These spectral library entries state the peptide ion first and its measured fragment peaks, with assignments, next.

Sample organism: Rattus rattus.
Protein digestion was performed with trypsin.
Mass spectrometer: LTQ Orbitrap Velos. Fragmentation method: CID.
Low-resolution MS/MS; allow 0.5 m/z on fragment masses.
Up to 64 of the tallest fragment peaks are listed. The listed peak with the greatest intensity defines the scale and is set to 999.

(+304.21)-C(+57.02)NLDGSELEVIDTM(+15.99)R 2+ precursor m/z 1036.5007
```text
359.21 [999]
374.26 [310]
807.43 [283] b(4)
1201.68 [173]
1202.67 [159]
360.27 [129]
1004.80 [127]
1649.84 [101] b(12)
992.53 [83] y(8)
1650.91 [72] b(12) 13C
1265.66 [72] y(11)
1266.64 [63] y(11) 13C
373.64 [63]
692.43 [58] b(3)
1322.65 [58] b(9)
808.51 [55] b(4) 13C
375.29 [53]
1080.62 [52] b(7)
1543.92 [47]
361.35 [41]
928.74 [39]
1316.63 [39]
1768.81 [38]
1704.86 [37]
1380.75 [32] y(12)
423.25 [32] y(3)
1421.81 [32] b(10)
369.33 [28]
1703.90 [28]
303.15 [27]
305.26 [26] y(2)-17
1323.67 [26] b(9) 13C
1422.94 [26] b(10) 13C
1203.64 [24]
1767.75 [24]
362.14 [24]
1535.82 [23] b(11) 13C
457.35 [22]
1475.91 [22]
1194.54 [22]
1063.79 [22]
579.34 [21] b(2)
1608.92 [21]
1612.81 [21]
1394.48 [21]
1057.60 [21]
1381.80 [20] y(12) 13C
1847.99 [20]
1534.74 [20] b(11)
1790.69 [20]
1526.82 [19]
1687.77 [19]
1751.78 [19] b(13) 13C
1750.88 [18] b(13)
1853.13 [18]
1911.97 [18]
1545.94 [18]
1317.71 [17]
901.59 [17]
815.61 [17]
822.70 [17]
372.38 [17]
929.59 [17]
1103.64 [17]
```
Confidence in the match: very high, 99%

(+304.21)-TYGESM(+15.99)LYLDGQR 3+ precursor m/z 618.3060
```text
588.35 [999] y(5)
475.29 [691] y(4)
751.46 [676] y(6)
633.50 [586] b(8)^2
989.53 [500] b(6)
1102.58 [452] b(7)
486.23 [415] b(6)-18^2
360.32 [300] y(3)
551.73 [283] b(7)^2
690.10 [282] b(9)^2
755.47 [264] b(4)
589.39 [231] y(5) 13C
752.44 [224] y(6) 13C
864.55 [200] y(7)
1103.56 [181] b(7) 13C
990.51 [180] b(6) 13C
495.38 [153] b(6)^2
569.36 [149] b(2)
570.36 [133]
552.38 [130]
486.96 [128]
476.29 [114] y(4) 13C
550.04 [101] y(9)^2
542.95 [100] b(7)-18^2
733.42 [100] y(6)-18
571.31 [97]
591.18 [95]
865.57 [92] y(7) 13C
406.35 [88] b(1)
477.36 [88]
734.46 [84]
842.47 [83] b(5)
756.55 [75] b(4) 13C
1265.54 [71] b(8)
824.49 [70] b(5)-18
376.46 [66] y(6)^2
748.16 [66]
738.63 [63]
412.86 [60]
458.30 [58] y(4)-17
457.30 [54] y(4)-18
506.26 [51] y(8)^2
454.39 [49]
537.90 [48]
747.32 [48]
388.32 [47]
639.60 [42]
361.34 [42] y(3) 13C
776.28 [41]
626.38 [40] b(3)
1266.60 [40]
749.14 [39]
847.54 [39] y(7)-17
1084.54 [37] b(7)-18
505.30 [37]
857.68 [37]
891.24 [37]
572.16 [36]
303.35 [36] y(2)
249.29 [36]
634.35 [36]
217.08 [36]
432.95 [35] y(7)^2
522.38 [34]
```
Confidence in the match: very high, 99%

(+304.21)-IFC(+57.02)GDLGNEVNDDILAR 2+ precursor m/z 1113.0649
```text
1328.70 [999] y(12)
418.40 [809] b(1)
897.56 [681] b(5)
1808.93 [563]
1922.10 [496]
1409.90 [400] b(10)
1215.59 [397] y(11)
1501.78 [357]
1754.01 [331] b(13)
472.29 [280] y(4)
1410.99 [273] b(10) 13C
1639.21 [259]
587.29 [246] y(5)
393.28 [245]
915.64 [243] y(8)
413.33 [241]
400.39 [233]
1560.87 [217]
1807.87 [213] y(16)
1755.01 [206] b(13) 13C
512.16 [203]
1158.66 [198] y(10)
1182.96 [195]
1809.87 [194]
1503.83 [190]
390.29 [186] a(1)
401.38 [177]
1329.75 [176] y(12) 13C
1738.58 [171]
816.85 [170]
1282.72 [166] a(9)
993.79 [153]
1903.06 [153]
749.46 [148]
1310.78 [137] b(9)
1011.87 [131]
417.47 [128]
1523.95 [127] b(11)
1660.89 [126] y(15)
1010.70 [125] b(6)
1623.09 [115]
1534.62 [112]
404.19 [112]
1159.51 [109] y(10) 13C
697.51 [109] a(3)
800.63 [109]
1502.89 [107]
1500.73 [106] y(14)
1920.79 [105]
921.81 [104]
1365.01 [104]
1756.24 [101]
399.21 [96]
347.25 [94]
1448.99 [88]
799.41 [83] y(7)-17
423.19 [82]
1791.75 [82]
525.27 [82]
1199.36 [80]
381.54 [75]
570.39 [75] y(5)-17
1443.82 [74] y(13)
782.61 [73] b(4)
```
Confidence in the match: very high, 99%

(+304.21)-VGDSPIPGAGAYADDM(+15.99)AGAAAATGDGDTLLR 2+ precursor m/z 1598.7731
```text
873.56 [999] b(6)
576.33 [849] b(3)
674.42 [763] y(6)
502.31 [741] y(4)
1690.88 [683] b(15)
846.69 [554]
1558.86 [514]
1506.76 [490] y(16)
1442.86 [441] b(13)-18
1621.73 [426] y(17)
1557.89 [371] b(14)-18
1691.84 [368] b(15) 13C
845.63 [303] a(6)
1460.77 [274] b(13)
760.45 [267] b(5)
1288.70 [253] y(14)
1507.87 [252] y(16) 13C
1160.67 [225] y(12)
1226.81 [204] b(11)
675.47 [203] y(6) 13C
1000.62 [200] y(10)-18
1018.57 [195] y(10)
1567.53 [195]
1089.77 [189] y(11)
1443.76 [187] b(13)-18 13C
1488.76 [168] y(16)-18
663.34 [163] b(4)
1231.53 [159] y(13)
1622.59 [157] y(17) 13C
1672.91 [157] b(15)-18
1161.75 [153] y(12) 13C
874.61 [152] b(6) 13C
1098.69 [145] b(9)
1253.37 [136]
577.40 [120] b(3) 13C
1027.76 [114] b(8)
826.65 [114]
657.24 [112]
742.34 [109] b(5)-18
1156.76 [106]
657.84 [105]
1390.73 [99]
1808.02 [97]
461.41 [96] b(2)
1424.89 [96]
1776.86 [96]
1907.94 [95]
855.62 [93] b(6)-18
484.18 [93]
1096.67 [92]
470.70 [91]
489.32 [91]
1909.07 [91]
1541.86 [87]
478.38 [86]
1115.45 [81]
814.65 [79]
1001.31 [78]
1566.81 [77]
1341.87 [75] y(15)-18
503.44 [75] y(4) 13C
1508.74 [70]
929.56 [68] y(9)-18
743.41 [68]
```
Confidence in the match: very high, 99%

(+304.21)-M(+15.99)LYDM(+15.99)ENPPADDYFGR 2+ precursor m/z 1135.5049
```text
1037.60 [999] y(9)
1038.55 [538] y(9) 13C
1169.66 [483]
1103.86 [470]
388.31 [398]
1233.63 [379] b(7)
1427.68 [327] y(12)
1170.65 [290]
843.57 [290] b(4) or y(7)
542.39 [273] y(4)
779.54 [270]
657.41 [253] y(5)
1151.58 [230] y(10)
940.53 [209] y(8)
1105.71 [207]
1428.68 [183] y(12) 13C
1104.63 [177]
1363.73 [176]
1071.85 [150]
1152.73 [136] y(10) 13C
1613.73 [135] b(11)
1614.86 [134] b(11) 13C
1549.81 [133]
1364.73 [120]
658.42 [116] y(5) 13C
1429.82 [116]
1020.70 [113]
1106.67 [104]
1234.56 [104] b(7) 13C
1055.61 [97]
1665.04 [94]
1039.58 [92]
1235.54 [92]
1019.64 [83] y(9)-18
452.42 [83] b(1)
1542.70 [83] y(13)
543.38 [82] y(4) 13C
1550.90 [81]
1056.68 [81]
389.41 [80]
1706.86 [80] y(14) 13C
1755.11 [77]
1641.85 [76]
780.61 [74]
1903.98 [70]
1330.77 [67] b(8)
1705.96 [66] y(14)
1838.94 [66]
1064.36 [65]
1729.02 [65] b(12)
1901.94 [64]
1665.91 [64]
1756.01 [63]
844.49 [63]
1543.84 [61] y(13) 13C
1731.01 [60]
1551.92 [59]
1091.76 [58]
1837.98 [57]
1708.24 [54]
1966.46 [54]
926.66 [53]
1486.83 [53]
977.62 [52]
```
Confidence in the match: very high, 99%

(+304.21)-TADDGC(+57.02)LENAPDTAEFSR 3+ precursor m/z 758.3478
```text
676.56 [999] b(10)^2
922.56 [539] y(8)
923.54 [253] y(8) 13C
461.94 [141] y(8)^2
677.44 [130]
924.55 [123]
1351.67 [73] b(10)
485.28 [60]
609.42 [46] y(5)
409.27 [45] y(3)
538.30 [45] y(4)
1352.70 [43] b(10) 13C
1037.56 [41] b(7)
667.23 [39]
833.33 [36]
993.62 [33] y(9)
583.85 [31] b(8)^2
710.47 [27] y(6)
281.17 [27]
825.50 [26] y(7)
262.22 [26] y(2)
1107.59 [26] y(10)
925.53 [26]
1166.60 [26] b(8)
904.59 [25] y(8)-18
486.33 [25]
592.40 [25] b(3)
668.16 [24]
640.80 [24] b(9)^2
657.39 [23]
641.55 [22]
859.87 [22]
1038.58 [20] b(7) 13C
933.11 [19]
288.30 [19]
1108.60 [19] y(10) 13C
1167.63 [19] b(8) 13C
610.49 [17] y(5) 13C
477.43 [16]
826.52 [16] y(7) 13C
497.45 [15]
305.35 [15]
834.30 [15]
645.26 [14]
539.26 [14] y(4) 13C
707.47 [13] b(4)
243.21 [13]
658.39 [12]
462.83 [12]
519.45 [12]
905.67 [12] y(8)-18 13C
715.45 [12]
1236.72 [12]
631.98 [12]
906.56 [11]
410.35 [11] y(3) 13C
824.73 [11]
```
Confidence in the match: very high, 99%